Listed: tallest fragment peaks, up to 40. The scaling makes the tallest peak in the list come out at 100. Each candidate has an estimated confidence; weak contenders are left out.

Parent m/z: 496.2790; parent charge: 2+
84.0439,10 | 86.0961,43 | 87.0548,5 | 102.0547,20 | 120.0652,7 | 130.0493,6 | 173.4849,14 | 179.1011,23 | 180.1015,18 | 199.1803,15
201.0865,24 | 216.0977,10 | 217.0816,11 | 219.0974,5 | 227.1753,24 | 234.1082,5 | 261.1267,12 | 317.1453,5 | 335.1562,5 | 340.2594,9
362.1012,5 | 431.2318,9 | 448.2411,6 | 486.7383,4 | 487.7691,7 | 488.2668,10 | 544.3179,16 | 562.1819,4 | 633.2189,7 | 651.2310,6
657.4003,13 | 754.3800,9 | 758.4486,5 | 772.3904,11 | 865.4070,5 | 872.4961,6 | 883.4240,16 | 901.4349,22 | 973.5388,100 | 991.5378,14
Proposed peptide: LM[Oxidation]LGLLTNT (confidence 0.99)
Calculated mass: 990.5420 Da
Mass error: +1.5 ppm
Explained intensity: 34%
Bonds covered: 6 of 8
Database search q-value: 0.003
Source protein: Cytochrome c oxidase subunit 3 (MT-CO3, P00414)
Protein positions: 43-51
Species: Homo sapiens
Residues whose order the peaks leave open: L1-M2, L3-G4
Fragment assignments: 120.07: y1+ | 234.11: y2+ | 335.16: y3+ | 448.24: y4+ | 261.13: b2+ | 431.23: b4+ | 544.32: b5+ | 657.40: b6+ | 758.45: b7+ | 872.50: b8+ | 102.05: y1-H2O+ | 216.10: y2-H2O+ | 217.08: y2-NH3+ | 317.15: y3-H2O+ | 487.77: parent-NH3++ | 86.10: imm L/I | 87.05: imm N

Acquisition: Species sampled: Homo sapiens. Sample details: run type: fraction series; strain: SK-N-MC expressing HLA-A*02:01; material: cells; health: Ewing sarcoma; treatment: untreated; extract: HLA class I peptides (bb7.2 immunoprecipitation); fraction: 3. No protease was used to prepare these peptides. The data come from Orbitrap Fusion.